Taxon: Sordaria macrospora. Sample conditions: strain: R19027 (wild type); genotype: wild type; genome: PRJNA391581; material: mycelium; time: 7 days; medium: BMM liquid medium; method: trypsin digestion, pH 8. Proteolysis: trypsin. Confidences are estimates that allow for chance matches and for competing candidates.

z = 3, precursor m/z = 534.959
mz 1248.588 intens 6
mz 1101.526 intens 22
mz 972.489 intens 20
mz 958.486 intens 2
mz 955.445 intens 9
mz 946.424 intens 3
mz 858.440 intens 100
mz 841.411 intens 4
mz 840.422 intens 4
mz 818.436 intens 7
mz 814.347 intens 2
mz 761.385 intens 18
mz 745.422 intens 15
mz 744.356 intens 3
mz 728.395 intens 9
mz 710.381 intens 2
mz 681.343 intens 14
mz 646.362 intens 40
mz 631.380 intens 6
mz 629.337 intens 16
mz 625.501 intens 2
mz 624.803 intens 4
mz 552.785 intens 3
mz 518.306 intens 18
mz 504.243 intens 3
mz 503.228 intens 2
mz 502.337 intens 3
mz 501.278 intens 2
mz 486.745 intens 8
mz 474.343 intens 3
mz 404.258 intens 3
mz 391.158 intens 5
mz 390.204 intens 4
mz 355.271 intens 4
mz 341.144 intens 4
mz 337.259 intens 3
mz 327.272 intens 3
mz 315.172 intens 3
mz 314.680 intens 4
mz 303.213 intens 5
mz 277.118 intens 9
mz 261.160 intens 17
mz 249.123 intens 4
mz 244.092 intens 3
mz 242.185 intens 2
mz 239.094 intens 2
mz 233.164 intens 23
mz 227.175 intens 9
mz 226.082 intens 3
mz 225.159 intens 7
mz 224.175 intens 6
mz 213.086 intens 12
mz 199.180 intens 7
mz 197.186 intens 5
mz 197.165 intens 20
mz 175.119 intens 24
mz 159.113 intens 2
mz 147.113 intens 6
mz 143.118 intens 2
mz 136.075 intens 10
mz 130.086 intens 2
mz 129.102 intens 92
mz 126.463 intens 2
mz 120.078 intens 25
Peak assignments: 120.078 -> immonium F | 175.119 -> y1 | 199.180 -> internal IL-CO | 213.086 -> internal PD | 224.175 -> b2-H2O | 225.159 -> b2-NH3 | 226.082 -> internal EN-H2O | 227.175 -> internal IL | 233.164 -> internal LF-CO | 242.185 -> b2 | 244.092 -> internal EN | 249.123 -> internal FE-CO | 261.160 -> internal LF | 277.118 -> internal FE | 303.213 -> y2 | 314.680 -> y5-H2O++ | 315.172 -> y5-NH3++ | 327.272 -> a3 | 337.259 -> b3-H2O | 341.144 -> internal ENP | 355.271 -> b3 | 390.204 -> internal LFE | 391.158 -> internal FEN | 404.258 -> y3 | 474.343 -> a4 | 486.745 -> y8++ | 501.278 -> y4-NH3 | 502.337 -> b4 | 504.243 -> internal LFEN | 518.306 -> y4 | 624.803 -> y10++ | 629.337 -> y5-NH3 | 631.380 -> b5 | 646.362 -> y5 | 681.343 -> y11++ | 728.395 -> b6-NH3 | 744.356 -> y6-NH3 | 745.422 -> b6 | 761.385 -> y6 | 840.422 -> y7-H2O | 841.411 -> y7-NH3 | 858.440 -> y7 | 972.489 -> y8 | 1101.526 -> y9 | 1248.588 -> y10
Best match: KILFENPDQNTKR (confidence 99%)
PTMs: none
Chemical formula: C70H115N21O22
Calculated monoisotopic mass: 1601.8526 Da
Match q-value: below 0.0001
From protein: 26S proteasome regulatory subunit 4 homolog (SMACR_03926, A0A8S8ZW13)
Protein positions: 369-381
Organism: Sordaria macrospora
Precursor neutral mass: 1601.855 Da